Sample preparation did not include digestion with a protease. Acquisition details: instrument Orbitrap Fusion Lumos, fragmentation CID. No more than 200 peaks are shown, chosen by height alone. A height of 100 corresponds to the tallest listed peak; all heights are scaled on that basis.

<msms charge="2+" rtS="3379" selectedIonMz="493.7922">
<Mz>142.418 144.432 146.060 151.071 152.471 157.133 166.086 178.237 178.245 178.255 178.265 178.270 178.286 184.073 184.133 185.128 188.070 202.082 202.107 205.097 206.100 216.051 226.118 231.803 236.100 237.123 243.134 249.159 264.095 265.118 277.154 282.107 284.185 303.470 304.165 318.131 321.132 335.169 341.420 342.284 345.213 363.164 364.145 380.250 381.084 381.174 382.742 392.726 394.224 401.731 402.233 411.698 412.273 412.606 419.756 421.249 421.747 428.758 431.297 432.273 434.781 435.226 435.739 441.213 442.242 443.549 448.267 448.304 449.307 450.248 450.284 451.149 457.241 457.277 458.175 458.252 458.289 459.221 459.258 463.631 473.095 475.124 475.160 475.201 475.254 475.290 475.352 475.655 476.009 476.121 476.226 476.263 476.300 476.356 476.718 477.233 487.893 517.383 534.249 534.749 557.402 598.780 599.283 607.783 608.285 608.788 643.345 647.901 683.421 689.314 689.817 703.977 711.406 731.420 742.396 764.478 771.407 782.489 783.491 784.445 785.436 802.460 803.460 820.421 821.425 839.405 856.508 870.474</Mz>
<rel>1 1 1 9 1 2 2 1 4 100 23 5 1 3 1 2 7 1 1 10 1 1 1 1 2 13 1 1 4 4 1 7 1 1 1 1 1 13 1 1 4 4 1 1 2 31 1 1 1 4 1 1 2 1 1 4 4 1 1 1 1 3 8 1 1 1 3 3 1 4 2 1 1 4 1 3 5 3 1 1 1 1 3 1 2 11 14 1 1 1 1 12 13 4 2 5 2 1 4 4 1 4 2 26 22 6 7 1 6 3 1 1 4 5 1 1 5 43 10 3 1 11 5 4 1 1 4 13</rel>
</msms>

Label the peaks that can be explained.
205.097 (y1), 304.165 (y2), 731.420 (y6), 802.460 (y7), 401.731 (y7^2+), 185.128 (b2), 683.421 (b7), 782.489 (b8), 784.445 (y7-H2O), 785.436 (y7-NH3), 392.726 (y7-H2O^2+), 764.478 (b8-H2O), 382.742 (b8-H2O^2+), 157.133 (a2), 206.100 (y1 iso1), 402.233 (y7^2+ iso1), 783.491 (b8 iso1), 803.460 (y7 iso1)

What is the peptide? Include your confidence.
ALAGTRLVW (prob. 95%)
Probably mixed in: YLPPATQVV (2+, m/z 494.28): 277.154 (b2), 345.213 (y3), 643.345 (b6), 711.406 (y7), 771.407 (b7), 870.474 (b8)